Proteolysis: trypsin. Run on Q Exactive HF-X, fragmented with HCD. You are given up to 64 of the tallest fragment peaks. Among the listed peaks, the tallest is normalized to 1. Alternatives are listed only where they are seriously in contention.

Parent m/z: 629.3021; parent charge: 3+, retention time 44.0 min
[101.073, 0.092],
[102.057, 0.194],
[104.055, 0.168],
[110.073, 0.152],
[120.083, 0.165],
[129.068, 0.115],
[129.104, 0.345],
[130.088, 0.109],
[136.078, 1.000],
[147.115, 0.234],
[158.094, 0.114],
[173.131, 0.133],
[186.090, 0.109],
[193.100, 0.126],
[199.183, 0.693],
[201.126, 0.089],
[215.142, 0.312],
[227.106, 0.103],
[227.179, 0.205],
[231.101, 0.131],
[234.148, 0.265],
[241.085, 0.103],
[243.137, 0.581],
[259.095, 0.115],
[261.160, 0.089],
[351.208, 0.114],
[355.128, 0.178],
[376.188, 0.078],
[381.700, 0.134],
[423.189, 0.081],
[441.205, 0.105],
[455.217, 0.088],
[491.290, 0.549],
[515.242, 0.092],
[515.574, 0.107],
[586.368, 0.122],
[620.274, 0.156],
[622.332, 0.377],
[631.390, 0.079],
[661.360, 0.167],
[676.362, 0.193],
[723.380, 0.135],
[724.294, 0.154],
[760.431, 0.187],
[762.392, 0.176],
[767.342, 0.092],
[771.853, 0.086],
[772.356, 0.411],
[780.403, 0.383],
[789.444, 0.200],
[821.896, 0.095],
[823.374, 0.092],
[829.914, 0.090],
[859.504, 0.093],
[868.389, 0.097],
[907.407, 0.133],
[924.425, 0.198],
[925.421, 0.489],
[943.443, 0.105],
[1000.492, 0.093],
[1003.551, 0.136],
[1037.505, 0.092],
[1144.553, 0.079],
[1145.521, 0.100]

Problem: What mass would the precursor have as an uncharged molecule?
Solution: Subtract 1.00728 from the m/z and multiply the result by 3: 1884.884 Da.

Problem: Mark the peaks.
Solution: 102.057 a1, 104.055 immonium M, 110.073 immonium H, 120.083 immonium F, 129.104 y1-H2O, 130.088 y1-NH3, 136.078 immonium Y, 147.115 y1, 173.131 int SI-CO, 201.126 int SI, 215.142 int EI-CO, 231.101 a2, 234.148 y2, 241.085 b2-H2O, 243.137 int EI, 259.095 b2, 381.700 y8-H2O(2+), 491.290 y5, 620.274 b5-H2O, 622.332 y6, 723.380 y7, 762.392 y8-H2O, 767.342 b6-H2O, 780.403 y8, 868.389 b7-H2O, 925.421 b8-H2O, 943.443 p(2+), 1000.492 y10

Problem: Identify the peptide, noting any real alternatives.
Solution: EEIEHFTGYGTMGSISK
Est. probability: 99%